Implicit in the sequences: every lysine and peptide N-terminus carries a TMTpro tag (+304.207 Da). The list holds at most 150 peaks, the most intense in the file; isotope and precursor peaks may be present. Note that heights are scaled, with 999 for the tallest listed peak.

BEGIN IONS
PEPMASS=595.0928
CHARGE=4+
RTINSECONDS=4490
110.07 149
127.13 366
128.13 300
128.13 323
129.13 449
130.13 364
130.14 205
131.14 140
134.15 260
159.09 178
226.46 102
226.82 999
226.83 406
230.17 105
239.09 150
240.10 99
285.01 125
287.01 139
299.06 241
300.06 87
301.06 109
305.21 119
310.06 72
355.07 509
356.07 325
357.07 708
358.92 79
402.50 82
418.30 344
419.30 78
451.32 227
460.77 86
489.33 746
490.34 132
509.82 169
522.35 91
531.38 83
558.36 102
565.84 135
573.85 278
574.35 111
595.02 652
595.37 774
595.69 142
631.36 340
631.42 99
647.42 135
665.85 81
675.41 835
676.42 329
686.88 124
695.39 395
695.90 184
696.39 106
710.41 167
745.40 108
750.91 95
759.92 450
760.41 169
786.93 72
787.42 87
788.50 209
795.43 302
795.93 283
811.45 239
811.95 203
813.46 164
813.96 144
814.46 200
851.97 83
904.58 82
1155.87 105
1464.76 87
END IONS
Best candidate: LAWLAEQDQNSPIKR (99%)
Monoisotopic mass: 2376.3411 Da; Error: +0.4 ppm; Bonds covered: 10 of 14; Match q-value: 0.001; Measured neutral mass: 2376.342 Da; Residues whose order the peaks leave open: S11-R15
Labelled peaks:
| m/z | ion |
|---|---|
| 675.41 | b3 |
| 489.33 | b2 |
| 759.92 | y10(2+) |
| 129.13 | reporter ion |
| 695.39 | y9(2+) |
| 127.13 | reporter ion |
| 130.13 | reporter ion |
| 418.30 | b1 |
| 631.36 | y8(2+) |
| 676.42 | b3 13C |
| 128.13 | reporter ion |
| 795.43 | y11(2+) |
| 128.13 | reporter ion |
| 795.93 | y11(2+) 13C |
| 573.85 | y7(2+) |
| 134.15 | reporter ion |
| 788.50 | b4 |
| 130.14 | reporter ion |
| 695.90 | y9(2+) 13C |
| 159.09 | W immonium |
| 760.41 | y10(2+) 13C |
| 509.82 | y6(2+) |
| 131.14 | reporter ion |
| 647.42 | a3 |
| 490.34 | b2 13C |
| 686.88 | y9-17(2+) |
| 305.21 | tag ion |
| 574.35 | y7(2+) 13C |
| 696.39 | y9(2+) 13C2 |
| 750.91 | y10-18(2+) |
| 851.97 | y12(2+) |
| 904.58 | y5 |
| 419.30 | b1 13C |
| 786.93 | y11-17(2+) |

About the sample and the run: The digesting enzyme was trypsin. The mass spectrometer was Orbitrap Fusion Lumos.